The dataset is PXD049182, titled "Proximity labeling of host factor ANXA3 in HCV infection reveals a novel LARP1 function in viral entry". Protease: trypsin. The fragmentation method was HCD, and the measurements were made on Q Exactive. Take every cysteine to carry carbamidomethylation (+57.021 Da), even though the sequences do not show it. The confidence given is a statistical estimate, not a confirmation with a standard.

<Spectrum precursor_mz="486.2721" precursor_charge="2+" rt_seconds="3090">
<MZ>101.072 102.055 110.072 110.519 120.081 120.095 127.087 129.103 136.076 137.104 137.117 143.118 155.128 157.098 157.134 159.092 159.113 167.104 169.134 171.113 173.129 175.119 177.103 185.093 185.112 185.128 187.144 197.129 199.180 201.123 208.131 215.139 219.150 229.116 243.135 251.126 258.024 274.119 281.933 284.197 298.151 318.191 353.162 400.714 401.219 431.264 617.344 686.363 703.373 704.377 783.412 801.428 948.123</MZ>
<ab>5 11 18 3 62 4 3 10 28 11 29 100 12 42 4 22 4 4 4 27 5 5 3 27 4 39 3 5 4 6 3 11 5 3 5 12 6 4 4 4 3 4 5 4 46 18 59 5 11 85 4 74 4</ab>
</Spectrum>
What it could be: {"AVPSWFVR(+10)": "confident"}
Share of listed intensity explained: 71%
Bond coverage: 6 of 7
Source protein: Isoleucine--tRNA ligase, cytoplasmic (IARS1, P41252)
Protein positions: 411-418
Order taken from the database: A1-V2
Explained peaks:
ion	m/z
imm F	120.081
a2+	143.118
internal-PS-CO	157.098
imm W	159.092
internal-VP-CO	169.134
b2+	171.113
internal-PS	185.093
y1+	185.128
internal-VP	197.129
internal-SW	274.119
y2+	284.197
y6++	401.219
y3+	431.264
y4+	617.344
y5-H2O+	686.363
y5+	704.377
y6-H2O+	783.412
y6+	801.428